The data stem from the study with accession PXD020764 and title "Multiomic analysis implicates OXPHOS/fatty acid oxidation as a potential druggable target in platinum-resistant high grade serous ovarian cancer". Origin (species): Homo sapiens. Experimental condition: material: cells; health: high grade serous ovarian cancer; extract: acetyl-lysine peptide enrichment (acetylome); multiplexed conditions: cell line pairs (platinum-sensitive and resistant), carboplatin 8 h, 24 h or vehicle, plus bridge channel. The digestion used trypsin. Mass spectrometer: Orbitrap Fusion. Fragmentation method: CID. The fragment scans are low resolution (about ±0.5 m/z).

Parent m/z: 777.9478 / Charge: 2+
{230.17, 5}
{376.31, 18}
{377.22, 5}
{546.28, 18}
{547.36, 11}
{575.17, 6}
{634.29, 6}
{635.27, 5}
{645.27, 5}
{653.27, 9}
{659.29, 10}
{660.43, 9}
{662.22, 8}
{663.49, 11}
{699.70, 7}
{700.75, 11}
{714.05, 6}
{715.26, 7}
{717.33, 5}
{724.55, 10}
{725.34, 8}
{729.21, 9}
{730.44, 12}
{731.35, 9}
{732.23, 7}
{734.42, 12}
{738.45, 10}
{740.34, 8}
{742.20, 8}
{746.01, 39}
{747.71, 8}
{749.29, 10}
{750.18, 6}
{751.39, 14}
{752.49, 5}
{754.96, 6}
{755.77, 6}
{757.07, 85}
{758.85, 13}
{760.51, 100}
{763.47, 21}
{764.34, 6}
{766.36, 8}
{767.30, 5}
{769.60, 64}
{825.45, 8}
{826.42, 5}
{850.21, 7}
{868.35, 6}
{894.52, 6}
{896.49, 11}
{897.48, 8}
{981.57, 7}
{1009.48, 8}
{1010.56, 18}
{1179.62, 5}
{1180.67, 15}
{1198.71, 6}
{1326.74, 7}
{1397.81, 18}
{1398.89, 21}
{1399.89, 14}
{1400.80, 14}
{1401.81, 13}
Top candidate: [+229.1629]-GSSNSYAIK[+42.0106]K[+229.1629]
Estimated probability: 99%
Theoretical neutral mass: 1553.8819 Da | Intensity explained: 17% | Bonds covered: 6 of 9 | Source protein: Small ribosomal subunit protein uS7 (RPS5, P46782) | Protein's organism: Homo sapiens | Neutral mass: 1553.881 Da | Order not fixed by the main ion series: G1-N4
Peak labels: [(546.28, "y2"), (376.31, "y1"), (730.44, "y4"), (896.49, "b7"), (659.29, "y3"), (1009.48, "b8"), (897.48, "b7 13C"), (662.22, "b5"), (825.45, "b6"), (981.57, "a8"), (634.29, "a5"), (575.17, "b4"), (868.35, "a7"), (645.27, "b5-NH3"), (1179.62, "b9"), (377.22, "y1 13C"), (826.42, "b6 13C")]